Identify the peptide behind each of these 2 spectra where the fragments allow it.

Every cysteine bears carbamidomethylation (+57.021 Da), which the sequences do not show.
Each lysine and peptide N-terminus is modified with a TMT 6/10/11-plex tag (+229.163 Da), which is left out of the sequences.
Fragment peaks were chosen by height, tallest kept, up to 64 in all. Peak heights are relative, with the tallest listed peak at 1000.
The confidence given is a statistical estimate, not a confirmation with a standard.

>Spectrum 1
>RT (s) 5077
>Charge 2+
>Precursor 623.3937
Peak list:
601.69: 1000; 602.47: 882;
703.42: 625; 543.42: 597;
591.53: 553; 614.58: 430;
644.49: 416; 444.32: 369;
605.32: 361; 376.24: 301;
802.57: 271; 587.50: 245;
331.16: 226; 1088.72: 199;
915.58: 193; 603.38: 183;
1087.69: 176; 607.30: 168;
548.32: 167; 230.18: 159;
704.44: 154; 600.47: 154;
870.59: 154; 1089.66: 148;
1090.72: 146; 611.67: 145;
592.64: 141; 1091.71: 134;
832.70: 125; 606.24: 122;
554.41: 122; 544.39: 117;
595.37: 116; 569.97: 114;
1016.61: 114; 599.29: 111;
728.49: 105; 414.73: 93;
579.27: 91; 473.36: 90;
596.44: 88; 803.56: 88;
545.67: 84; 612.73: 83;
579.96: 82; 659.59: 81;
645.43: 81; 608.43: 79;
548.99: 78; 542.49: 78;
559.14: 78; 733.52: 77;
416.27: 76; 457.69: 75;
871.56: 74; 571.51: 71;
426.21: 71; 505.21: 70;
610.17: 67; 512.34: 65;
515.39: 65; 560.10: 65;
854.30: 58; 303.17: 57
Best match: ITLSPEK (tentative, 60%)
Matched peaks: 376.24 = y1+ | 602.47 = y3+ | 802.57 = y5+ | 444.32 = b2+ | 644.49 = b4+ | 870.59 = b6+ | 426.21 = b2-H2O+ | 416.27 = a2+ | 614.58 = parent-H2O++ | 603.38 = y3+ iso1 | 645.43 = b4+ iso1 | 803.56 = y5+ iso1 | 871.56 = b6+ iso1

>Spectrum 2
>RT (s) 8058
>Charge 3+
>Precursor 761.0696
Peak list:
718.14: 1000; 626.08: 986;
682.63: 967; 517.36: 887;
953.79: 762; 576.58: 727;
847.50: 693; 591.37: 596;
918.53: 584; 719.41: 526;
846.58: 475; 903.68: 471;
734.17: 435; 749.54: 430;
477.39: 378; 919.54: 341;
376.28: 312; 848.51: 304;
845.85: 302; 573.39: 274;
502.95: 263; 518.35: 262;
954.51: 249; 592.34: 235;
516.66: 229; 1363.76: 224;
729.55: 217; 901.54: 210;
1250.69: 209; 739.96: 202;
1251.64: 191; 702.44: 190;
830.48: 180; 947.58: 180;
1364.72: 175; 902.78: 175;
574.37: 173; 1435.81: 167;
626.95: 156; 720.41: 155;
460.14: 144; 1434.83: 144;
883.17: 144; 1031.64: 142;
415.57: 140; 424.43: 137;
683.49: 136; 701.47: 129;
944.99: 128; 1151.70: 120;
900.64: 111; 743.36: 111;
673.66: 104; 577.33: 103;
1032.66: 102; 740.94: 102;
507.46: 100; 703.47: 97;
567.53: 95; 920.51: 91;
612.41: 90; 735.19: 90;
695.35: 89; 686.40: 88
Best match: TSVPDSMGM[+15.9949]VLAQQNTK (fair, 75%) / TSVPDSM[+15.9949]GMVLAQQNTK (speculative, 20%)
Positional isomers that this scan does not fully resolve.
Matched peaks, assuming the first: 376.28 = y1+ | 477.39 = y2+ | 591.37 = y3+ | 719.41 = y4+ | 847.50 = y5+ | 424.43 = y5++ | 918.53 = y6+ | 1031.64 = y7+ | 883.17 = y14++ | 517.36 = b3+ | 729.55 = b5+ | 947.58 = b7+ | 502.95 = b8++ | 576.58 = b9++ | 1250.69 = b10+ | 626.08 = b10++ | 1363.76 = b11+ | 682.63 = b11++ | 1434.83 = b12+ | 718.14 = b12++ | 845.85 = b14++ | 953.79 = b16++ | 573.39 = y3-H2O+ | 701.47 = y4-H2O+ | 702.44 = y4-NH3+ | 830.48 = y5-NH3+ | 901.54 = y6-NH3+ | 518.35 = b3+ iso1 | 592.34 = y3+ iso1 | 703.47 = y4-NH3+ iso1 | 720.41 = y4+ iso1 | 848.51 = y5+ iso1 | 919.54 = y6+ iso1 | 1032.66 = y7+ iso1 | 1251.64 = b10+ iso1 | 1364.72 = b11+ iso1

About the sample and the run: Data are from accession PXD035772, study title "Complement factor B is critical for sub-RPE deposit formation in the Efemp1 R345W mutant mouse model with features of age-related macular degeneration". The sample was taken from Mus musculus. The study tests whether alternative complement pathway factor B (Cfb) is needed for sub-RPE deposit formation in Efemp1 R345W knock-in mice, a model with features of age-related macular degeneration. Eye proteomes from aged mice of different genotypes were compared by TMT11 multiplexed quantitative proteomics. All runs are fractions of one pooled labelled sample. Whole eyes minus lens; reduction, alkylation, ethanol-chloroform precipitation, trypsin digestion, TMT11 labelling, pooled, high-pH reversed-phase fractionation into 12 fractions, SPS-MS3 on Orbitrap Fusion Lumos. Cleavage enzyme: trypsin. Instrument and fragmentation method: Orbitrap Fusion Lumos, CID. Fragments were measured at unit resolution, so match them within 0.5 m/z.